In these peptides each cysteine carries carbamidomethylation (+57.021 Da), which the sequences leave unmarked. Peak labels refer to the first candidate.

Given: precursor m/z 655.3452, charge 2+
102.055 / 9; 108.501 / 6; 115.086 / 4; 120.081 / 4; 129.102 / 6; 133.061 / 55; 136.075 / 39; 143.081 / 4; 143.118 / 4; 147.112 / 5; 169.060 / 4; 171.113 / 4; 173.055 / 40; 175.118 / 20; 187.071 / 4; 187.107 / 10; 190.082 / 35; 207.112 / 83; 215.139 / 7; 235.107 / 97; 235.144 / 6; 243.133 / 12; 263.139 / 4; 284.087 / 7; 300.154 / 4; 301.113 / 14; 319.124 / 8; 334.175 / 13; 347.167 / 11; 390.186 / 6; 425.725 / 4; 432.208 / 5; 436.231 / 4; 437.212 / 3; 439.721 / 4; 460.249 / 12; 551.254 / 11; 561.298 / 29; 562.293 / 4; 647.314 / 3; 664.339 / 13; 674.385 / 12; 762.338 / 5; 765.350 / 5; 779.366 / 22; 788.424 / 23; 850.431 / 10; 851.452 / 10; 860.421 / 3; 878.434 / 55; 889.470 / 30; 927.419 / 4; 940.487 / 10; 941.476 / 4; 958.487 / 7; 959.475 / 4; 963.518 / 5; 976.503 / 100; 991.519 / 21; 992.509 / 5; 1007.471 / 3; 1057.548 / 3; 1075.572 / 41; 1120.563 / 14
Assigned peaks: 175.118 is y1, 347.167 is y3, 460.249 is y4, 561.298 is y5, 674.385 is y6, 788.424 is y7, 889.470 is y8, 976.503 is y9, 1075.572 is y10, 235.107 is b2, 334.175 is b3, 850.431 is b8, 963.518 is b9, 436.231 is y8-H2O++, 958.487 is y9-H2O, 959.475 is y9-NH3, 207.112 is a2, 143.118 is int(LG-CO), 171.113 is int(LG), 173.055 is int(GD), 187.107 is int(VS), 215.139 is int(LT), 235.144 is int(YV-CO), 263.139 is int(YV), 136.075 is imm(Y)
Rank 1: AYVSTNLTLGDR
Chance of being right: 0.90
PTMs: none | Monoisotopic mass: 1308.6674 Da | Bond coverage: 9 of 11 | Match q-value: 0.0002 | Source protein: Eukaryotic translation initiation factor 3 subunit F (AXG93_3719s1290, A0A176VM70) | Location: 144-155 | Measured neutral mass: 1308.676 Da | Residues whose order the peaks leave open: A1-Y2, G10-D11

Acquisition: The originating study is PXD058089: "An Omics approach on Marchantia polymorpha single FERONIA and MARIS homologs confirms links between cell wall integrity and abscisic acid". This sample is of Marchantia polymorpha origin. Conditions of this sample: run type: fraction series; material: thallus with rhizoids; pooled conditions: Tak-1, Tak-2, Mpfer-1, Mpmri-1; extract: strong cation exchange fractionation; fraction: SCX fraction 6. The digesting enzyme was trypsin. The mass spectrometer used was Q Exactive Plus, with HCD as the fragmentation method.